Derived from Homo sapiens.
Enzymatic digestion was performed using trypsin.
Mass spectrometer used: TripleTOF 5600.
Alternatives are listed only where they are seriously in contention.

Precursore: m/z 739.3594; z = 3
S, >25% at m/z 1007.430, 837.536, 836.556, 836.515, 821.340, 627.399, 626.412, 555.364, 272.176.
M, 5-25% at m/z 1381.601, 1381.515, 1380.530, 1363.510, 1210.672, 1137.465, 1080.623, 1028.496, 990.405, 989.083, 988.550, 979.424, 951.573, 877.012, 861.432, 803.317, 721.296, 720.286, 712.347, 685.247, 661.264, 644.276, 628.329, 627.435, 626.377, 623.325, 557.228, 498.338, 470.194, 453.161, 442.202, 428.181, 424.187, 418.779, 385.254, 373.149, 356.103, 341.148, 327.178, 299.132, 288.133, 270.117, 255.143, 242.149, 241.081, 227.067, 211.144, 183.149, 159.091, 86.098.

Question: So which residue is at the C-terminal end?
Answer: R, that is, arginine.

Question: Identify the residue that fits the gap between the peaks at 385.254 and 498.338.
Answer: Taking the difference yields 113.084, in agreement with leucine or isoleucine (L/I), residue mass 113.084.

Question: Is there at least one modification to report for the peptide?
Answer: Modifications to report: none.

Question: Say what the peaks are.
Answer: y2 +PR 272.176 | y3 +I 385.254 | y4 +I 498.338 | y5 +G 555.364 | y6 +A 626.412 | y8 +PL 836.556 | y8++ 418.779 | y9 +D 951.573 | y10 +E 1080.623 | b3 +SPN 299.132 | b4 +E 428.181 | b5 +E 557.228 | b6 +Y 720.286 | b7 +T 821.340 | b8 +W 1007.430 | b11 +EED 1380.530 | y2-NH3 255.143 | b7-H2O 803.317 | b8-NH3 990.405 | b11-NH3 1363.510 | a8 979.424 | int. PNE 341.148 | int. PNEE 470.194 | immonium L/I 86.098 | immonium W 159.091

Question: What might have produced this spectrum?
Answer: SPNEEYTWEEDPLAGIIPR 0.99

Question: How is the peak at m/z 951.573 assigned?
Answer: The identity of the m/z 951.573 peak is y9: the last 9 residues (DPLAGIIPR), charge 1+.

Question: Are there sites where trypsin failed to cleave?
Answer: None were missed.

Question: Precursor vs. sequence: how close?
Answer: That is an error of +5.9 ppm, since the calculated m/z is 739.3551.